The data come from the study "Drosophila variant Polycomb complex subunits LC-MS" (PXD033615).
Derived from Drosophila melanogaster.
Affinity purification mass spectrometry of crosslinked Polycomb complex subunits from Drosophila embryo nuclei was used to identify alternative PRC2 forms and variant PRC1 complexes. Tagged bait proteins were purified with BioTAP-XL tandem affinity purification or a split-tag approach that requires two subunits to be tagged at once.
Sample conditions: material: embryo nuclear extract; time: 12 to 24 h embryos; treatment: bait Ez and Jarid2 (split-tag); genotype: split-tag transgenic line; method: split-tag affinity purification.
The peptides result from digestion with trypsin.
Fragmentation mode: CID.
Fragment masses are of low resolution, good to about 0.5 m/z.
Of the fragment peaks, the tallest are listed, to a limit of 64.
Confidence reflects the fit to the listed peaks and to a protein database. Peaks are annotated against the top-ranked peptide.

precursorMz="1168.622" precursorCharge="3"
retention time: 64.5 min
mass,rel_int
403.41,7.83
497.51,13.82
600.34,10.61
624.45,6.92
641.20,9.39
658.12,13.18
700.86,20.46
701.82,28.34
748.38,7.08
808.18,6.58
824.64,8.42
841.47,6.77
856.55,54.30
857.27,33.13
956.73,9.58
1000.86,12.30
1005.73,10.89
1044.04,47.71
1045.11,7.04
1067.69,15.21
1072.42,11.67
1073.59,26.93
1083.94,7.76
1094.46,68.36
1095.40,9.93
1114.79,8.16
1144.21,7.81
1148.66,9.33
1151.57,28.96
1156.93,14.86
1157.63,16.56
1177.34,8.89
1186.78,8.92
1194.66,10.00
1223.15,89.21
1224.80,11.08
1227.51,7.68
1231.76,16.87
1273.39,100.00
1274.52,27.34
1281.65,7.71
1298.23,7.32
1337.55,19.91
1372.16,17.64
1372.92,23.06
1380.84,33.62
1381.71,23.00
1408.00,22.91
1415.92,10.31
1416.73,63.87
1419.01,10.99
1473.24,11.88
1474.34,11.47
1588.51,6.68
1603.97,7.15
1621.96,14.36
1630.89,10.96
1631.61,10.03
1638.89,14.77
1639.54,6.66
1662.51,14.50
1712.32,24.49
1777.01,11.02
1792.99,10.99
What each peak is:
808.18 y15++
856.55 y16++
956.73 y18++
1044.04 y20++
1072.42 y10
1094.46 y21++
1194.66 y23++
1223.15 y24++
1273.39 y25++
1337.55 y26++
1372.92 b27++
1380.84 y27++
1416.73 y28++
1621.96 b32-H2O++
1630.89 b32++
1792.99 b18
Top candidate: VETTELASQTGSLTSSSIPTISLKPQSFAGQLPK (99%)
Modified residues: none | Share of listed intensity explained: 47% | Backbone bonds with an ion: 14 of 33 | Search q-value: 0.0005 | Precursor neutral mass: 3502.844 Da | Residues whose order the peaks leave open: V1-L6, S12-L13, S17-I18, T20-K24, P25-S27, F28-L32, P33-K34